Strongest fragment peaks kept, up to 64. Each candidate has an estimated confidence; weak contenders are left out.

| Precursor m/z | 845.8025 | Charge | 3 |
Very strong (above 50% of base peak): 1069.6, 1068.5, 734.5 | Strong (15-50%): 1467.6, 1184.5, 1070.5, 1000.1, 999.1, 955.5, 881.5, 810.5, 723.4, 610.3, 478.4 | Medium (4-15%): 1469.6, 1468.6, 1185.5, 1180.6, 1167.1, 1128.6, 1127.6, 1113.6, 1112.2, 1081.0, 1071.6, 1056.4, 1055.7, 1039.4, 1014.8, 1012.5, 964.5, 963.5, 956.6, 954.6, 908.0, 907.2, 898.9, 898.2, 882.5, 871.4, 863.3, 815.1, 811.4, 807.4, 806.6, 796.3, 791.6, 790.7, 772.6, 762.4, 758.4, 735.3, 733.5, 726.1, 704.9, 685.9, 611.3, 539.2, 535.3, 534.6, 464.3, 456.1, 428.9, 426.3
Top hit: IGLIHGHQVIPWGDMASLALLQR(+10) (confident)
Chemical formula: C109[13C]6H185N29[15N]4O29S
Intensity explained: 72%
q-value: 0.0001
Species: Homo sapiens
Order taken from the database: I1-Q8, Q22-R23
Annotated peaks:
mz,ion
426.3,y(3)
428.9,b(8)(2+)
478.4,b(9)(2+)
534.6,b(10)(2+)
539.2,y(4)
610.3,y(5)
611.3,y(5) isotope
685.9,y(12)(2+)
704.9,b(13)(2+)
723.4,y(6)
734.5,y(13)(2+)
762.4,b(14)(2+)
810.5,y(7)
811.4,y(7) isotope
881.5,y(8)
882.5,y(8) isotope
954.6,b(18)-H2O(2+)
955.5,b(9)
956.6,b(9) isotope
963.5,b(18)(2+)
999.1,b(19)(2+)
1012.5,y(9)
1055.7,b(20)(2+)
1068.5,b(10)
1069.6,b(10) isotope
1112.2,b(21)(2+)
1127.6,y(10)
1128.6,y(10) isotope
1167.1,b(22)-H2O(2+)
1184.5,y(11)
1185.5,y(11) isotope
1467.6,y(13)
1468.6,y(13) isotope

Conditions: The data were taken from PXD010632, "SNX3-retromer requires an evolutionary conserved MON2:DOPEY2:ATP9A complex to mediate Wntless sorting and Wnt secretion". Material from Homo sapiens was analysed. Experimental condition: strain: RPE-1; material: cell lysate; extract: GFP nanotrap immunoprecipitation; silac channels: GFP (light), GFP-SNX3 (medium), GFP-SNX12 (heavy). The peptides result from digestion with trypsin. Spectra were recorded on LTQ Orbitrap Velos using CID fragmentation. The fragment scans are low resolution (about ±0.5 m/z).